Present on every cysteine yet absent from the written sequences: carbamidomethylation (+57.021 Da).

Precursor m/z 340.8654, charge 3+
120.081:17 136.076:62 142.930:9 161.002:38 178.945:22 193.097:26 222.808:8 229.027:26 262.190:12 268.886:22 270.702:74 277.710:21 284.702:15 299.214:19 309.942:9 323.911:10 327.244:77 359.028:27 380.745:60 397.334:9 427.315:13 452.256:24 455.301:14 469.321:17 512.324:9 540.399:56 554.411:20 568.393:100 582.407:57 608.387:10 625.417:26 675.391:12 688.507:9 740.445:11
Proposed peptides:
* KRGIIGYDV - probable, 95%
Modified residues: none; Formula: C46H77N13O13; Calculated monoisotopic mass: 1019.5764 Da; Mass error: -2.0 ppm; Intensity explained: 34%; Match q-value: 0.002; Protein match: ATP synthase F(0) complex subunit g, mitochondrial (ATP5MG, O75964); Location: 95-103; Observed mass: 1019.574 Da
What each peak is:
Y immonium: 136.076
b5²⁺: 284.702
a4: 427.315
b8²⁺: 452.256
b4: 455.301
a5: 540.399
b5: 568.393
b6-NH3: 608.387
b6: 625.417

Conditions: Derived from Homo sapiens. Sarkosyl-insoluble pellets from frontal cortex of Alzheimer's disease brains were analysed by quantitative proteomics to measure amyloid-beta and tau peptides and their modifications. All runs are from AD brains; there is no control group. Recorded for this sample: material: frontal cortex; clinical group: Alzheimer's disease. Protease used: Lys-N. For these measurements the instrument was Orbitrap Eclipse and fragmentation was done by HCD.